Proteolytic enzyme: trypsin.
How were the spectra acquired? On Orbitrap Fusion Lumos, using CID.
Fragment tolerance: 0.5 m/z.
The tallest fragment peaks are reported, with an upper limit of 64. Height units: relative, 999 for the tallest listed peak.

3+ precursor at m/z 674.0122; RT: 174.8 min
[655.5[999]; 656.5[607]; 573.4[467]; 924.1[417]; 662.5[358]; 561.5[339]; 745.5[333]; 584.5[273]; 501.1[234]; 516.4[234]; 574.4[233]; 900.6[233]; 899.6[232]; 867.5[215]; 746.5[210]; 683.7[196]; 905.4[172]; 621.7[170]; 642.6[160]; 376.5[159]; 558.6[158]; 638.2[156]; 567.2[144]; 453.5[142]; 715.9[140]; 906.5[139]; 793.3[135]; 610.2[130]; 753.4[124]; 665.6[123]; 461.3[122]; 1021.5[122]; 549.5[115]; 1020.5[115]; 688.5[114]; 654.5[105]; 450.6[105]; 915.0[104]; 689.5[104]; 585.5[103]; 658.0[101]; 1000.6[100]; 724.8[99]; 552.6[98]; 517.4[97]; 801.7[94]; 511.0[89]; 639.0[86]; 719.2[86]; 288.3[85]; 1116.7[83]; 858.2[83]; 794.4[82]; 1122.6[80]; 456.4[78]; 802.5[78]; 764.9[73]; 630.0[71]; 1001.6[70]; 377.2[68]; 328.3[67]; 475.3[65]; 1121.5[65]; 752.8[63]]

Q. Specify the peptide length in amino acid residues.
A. 16 residues in total.

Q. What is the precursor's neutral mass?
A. Evaluating 3 × (m/z − 1.00728) gives 2019.015 Da.

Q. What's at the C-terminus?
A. It is arginine (R).

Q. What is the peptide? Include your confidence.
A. (+229.16)-LLQAPFTDC(+57.02)GDGPMLR, very strong, 99%

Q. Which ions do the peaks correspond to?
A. y2 288.3, b4++ 328.3, y8++ 453.5, b2 456.4, y9++ 511.0, y4 516.4, y4 13C 517.4, b8-H2O++ 549.5, b8++ 558.6, y10++ 561.5, y5 573.4, y5 13C 574.4, b3 584.5, b3 13C 585.5, b4 655.5, b10-H2O++ 658.0, y12++ 683.7, y6 688.5, y13++ 719.2, y7 745.5, y7 13C 746.5, b13++ 801.7, b6 899.6, y8 905.4, b7 1000.6, b7 13C 1001.6, y9 1020.5, y10 1121.5

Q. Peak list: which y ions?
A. y2, y4, y5, y6, y7, y8, y9, y10, y12 and y13.

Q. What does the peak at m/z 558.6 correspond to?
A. m/z 558.6 is assigned as b8++, that is, the first 8 residues (LLQAPFTD), charge 2+.